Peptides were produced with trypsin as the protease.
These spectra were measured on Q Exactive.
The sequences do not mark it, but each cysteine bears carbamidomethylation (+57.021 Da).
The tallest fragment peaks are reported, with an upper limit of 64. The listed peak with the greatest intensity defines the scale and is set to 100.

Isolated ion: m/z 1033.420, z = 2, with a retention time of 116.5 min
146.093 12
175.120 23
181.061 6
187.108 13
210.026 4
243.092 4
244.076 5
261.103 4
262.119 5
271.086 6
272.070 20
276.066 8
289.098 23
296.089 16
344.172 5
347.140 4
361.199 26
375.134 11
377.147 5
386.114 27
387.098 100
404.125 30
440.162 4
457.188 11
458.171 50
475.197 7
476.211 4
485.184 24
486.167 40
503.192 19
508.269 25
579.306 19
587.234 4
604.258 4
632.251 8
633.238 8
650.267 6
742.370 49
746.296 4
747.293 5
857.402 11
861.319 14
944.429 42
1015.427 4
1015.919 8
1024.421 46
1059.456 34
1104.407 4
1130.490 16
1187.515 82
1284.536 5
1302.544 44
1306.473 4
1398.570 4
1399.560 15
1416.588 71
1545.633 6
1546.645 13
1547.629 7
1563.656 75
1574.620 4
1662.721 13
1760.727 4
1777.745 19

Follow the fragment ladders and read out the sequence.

Precursor at m/z 1033.420 and 2+, hence neutral mass 2064.825 Da.

Start at 19.018 (water plus a proton) and follow the y series from the C-terminus:
y1 175.120: +156.102 = R
y2 361.199: +186.079 = W
y3 508.269: +147.070 = F
y4 579.306: +71.037 = A
y5 742.370: +163.064 = Y
y6 857.402: +115.032 = D
y7 944.429: +87.027 = S
y8 1059.456: +115.027 = D
y9 1130.490: +71.034 = A
y10 1187.515: +57.025 = G
y11 1302.544: +115.029 = D
y12 1416.588: +114.044 = N
y13 1563.656: +147.068 = F
y14 1662.721: +99.065 = V
y15 1777.745: +115.024 = D
From: last y ion; to: whole peptide (MH+); difference: 288.09 = a gap (could be C(+57.02) + Q, in either order)

Reading the b ions from the N-terminus, with a proton (1.007) as the start:
b2 289.098: +288.091 = a gap (could be C(+57.02) + Q, in either order)
b3 404.125: +115.027 = D
b4 503.192: +99.067 = V
b5 650.267: +147.075 = F

That gives {288.091}DVFNDGADSDYAFWR; these steps do not settle the rest.

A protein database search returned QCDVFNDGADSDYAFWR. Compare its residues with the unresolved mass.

288.091: QC(cam), 288.089 by calculation
Calculated mass 2064.827 Da; observed 2064.825 Da.

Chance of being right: 0.99
Labelled peaks:
b3-NH3: 387.098
y10: 1187.515
y13: 1563.656
y12: 1416.588
y5: 742.370
precursor-H2O 2+: 1024.421
y11: 1302.544
y7: 944.429
b4-NH3: 486.167
y8: 1059.456
b3: 404.125
b3-H2O: 386.114
y2: 361.199
y3: 508.269
b4-H2O: 485.184
y1: 175.120
b2: 289.098
b2-NH3: 272.070
y15: 1777.745
b4: 503.192
y4: 579.306
y9: 1130.490
y12-NH3: 1399.560
b7-H2O: 861.319
y14: 1662.721
y6: 857.402
internal-CDV: 375.134
b5-NH3: 633.238
b5-H2O: 632.251
internal-CD: 276.066
a4: 475.197
b2-H2O: 271.086
y13-H2O: 1545.633
b5: 650.267
y2-NH3: 344.172
internal-FND: 377.147
internal-FN: 262.119
y11-H2O: 1284.536
y12-H2O: 1398.570
b12-H2O: 1306.473
b10-H2O: 1104.407
b6-H2O: 746.296
y15-NH3: 1760.727
a2: 261.103